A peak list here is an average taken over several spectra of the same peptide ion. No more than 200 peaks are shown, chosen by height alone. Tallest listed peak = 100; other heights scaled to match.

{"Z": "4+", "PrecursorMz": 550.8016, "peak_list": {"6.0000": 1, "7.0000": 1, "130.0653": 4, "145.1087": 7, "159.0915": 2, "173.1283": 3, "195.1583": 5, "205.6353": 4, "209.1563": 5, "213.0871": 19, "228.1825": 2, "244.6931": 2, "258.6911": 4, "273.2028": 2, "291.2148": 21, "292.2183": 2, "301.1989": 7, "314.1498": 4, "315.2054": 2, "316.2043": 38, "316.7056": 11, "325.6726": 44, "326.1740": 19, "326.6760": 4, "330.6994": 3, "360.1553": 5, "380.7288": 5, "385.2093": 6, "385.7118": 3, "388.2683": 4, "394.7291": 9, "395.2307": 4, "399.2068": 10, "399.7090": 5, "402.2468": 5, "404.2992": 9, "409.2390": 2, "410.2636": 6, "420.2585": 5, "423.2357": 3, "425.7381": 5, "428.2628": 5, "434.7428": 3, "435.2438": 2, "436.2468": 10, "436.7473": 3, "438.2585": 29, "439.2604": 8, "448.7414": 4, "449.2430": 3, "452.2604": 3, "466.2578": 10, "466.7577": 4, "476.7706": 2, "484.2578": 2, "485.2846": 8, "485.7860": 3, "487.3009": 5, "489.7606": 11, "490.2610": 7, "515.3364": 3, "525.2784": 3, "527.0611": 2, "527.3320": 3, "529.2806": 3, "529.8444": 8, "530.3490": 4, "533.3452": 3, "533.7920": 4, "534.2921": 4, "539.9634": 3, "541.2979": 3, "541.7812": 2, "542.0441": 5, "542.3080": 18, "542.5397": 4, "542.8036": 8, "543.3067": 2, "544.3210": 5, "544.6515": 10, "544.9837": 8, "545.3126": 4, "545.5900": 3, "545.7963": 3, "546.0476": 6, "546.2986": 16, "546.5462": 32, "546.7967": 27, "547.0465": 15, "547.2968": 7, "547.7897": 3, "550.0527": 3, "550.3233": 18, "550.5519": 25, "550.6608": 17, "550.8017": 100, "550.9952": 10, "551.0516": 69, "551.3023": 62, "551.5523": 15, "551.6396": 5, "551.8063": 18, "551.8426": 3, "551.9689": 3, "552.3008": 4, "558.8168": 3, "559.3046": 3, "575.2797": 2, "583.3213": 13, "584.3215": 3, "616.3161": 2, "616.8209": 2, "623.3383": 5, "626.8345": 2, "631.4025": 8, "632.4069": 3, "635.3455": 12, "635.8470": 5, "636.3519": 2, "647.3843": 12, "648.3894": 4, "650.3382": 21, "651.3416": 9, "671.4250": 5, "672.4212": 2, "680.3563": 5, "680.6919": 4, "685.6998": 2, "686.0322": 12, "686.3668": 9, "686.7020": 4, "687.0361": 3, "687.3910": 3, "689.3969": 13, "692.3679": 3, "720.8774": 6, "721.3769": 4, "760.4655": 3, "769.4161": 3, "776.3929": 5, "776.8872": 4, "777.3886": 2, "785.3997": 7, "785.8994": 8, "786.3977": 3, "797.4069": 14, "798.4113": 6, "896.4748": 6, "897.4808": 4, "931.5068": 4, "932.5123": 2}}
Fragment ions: parent^4 550.8017 | parent^4 iso1 551.0516 | parent^4 iso2 551.3023 | b3^2 316.2043 | parent-NH3^4 546.5462 | parent-NH3^4 iso1 546.7967 | y1 291.2148 | y6^2 542.3080 | parent-H2O^4 546.2986 | parent^4 iso3 551.5523 | parent-NH3^4 iso2 547.0465 | y3 583.3213 | y7^2 635.3455 | b3^2 iso1 316.7056 | b6^2 466.2578 | y5^2 485.2846 | y10^2 iso1 785.8994 | b3 631.4025 | y6^2 iso1 542.8036 | parent-NH3^4 iso3 547.2968 | intact tag 145.1087 | y10^2 785.3997 | y9^2 720.8774 | y4^2 428.2628 | y2-H2O 402.2468 | y7^2 iso1 635.8470 | y2 420.2585 | b1^2 209.1563 | y10-H2O^2 776.3929 | b4^2 380.7288 | b6^2 iso1 466.7577 | y10-H2O^2 iso1 776.8872 | y9^2 iso1 721.3769 | y6-NH3^2 iso1 534.2921 | b6 931.5068 | y6-NH3^2 533.7920 | b2^2 258.6911 | y5^2 iso1 485.7860 | b10^3 539.9634 | y3 iso1 584.3215 | y8^2 692.3679 | b3 iso1 632.4069 | y10^2 iso2 786.3977 | y7^2 iso2 636.3519 | b8^2 616.3161 | y5-NH3^2 476.7706 | b5^2 409.2390 | immonium W 159.0915 | b8^2 iso1 616.8209 | y1 iso1 292.2183 | y6^2 iso2 543.3067 | b6 iso1 932.5123 | y7-NH3^2 626.8345 | y1-H2O 273.2028 | y10-H2O^2 iso2 777.3886
Potential peptides:
#1 (itraq4)-K(itraq4)VDEGNWNNK(itraq4)YEK(itraq4) [confident, 99%]
Mods: an iTRAQ 4-plex tag on the N-terminus, an iTRAQ 4-plex tag on K1, an iTRAQ 4-plex tag on K10 and an iTRAQ 4-plex tag on K13
Molecular formula: C87[13C]12H154N24[15N]4O28
Monoisotopic mass: 2199.1771 Da
Explained intensity: 50%
Order not shown by the fragments: none

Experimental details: The origin of the sample is Plasmodium falciparum. Fragmentation: HCD.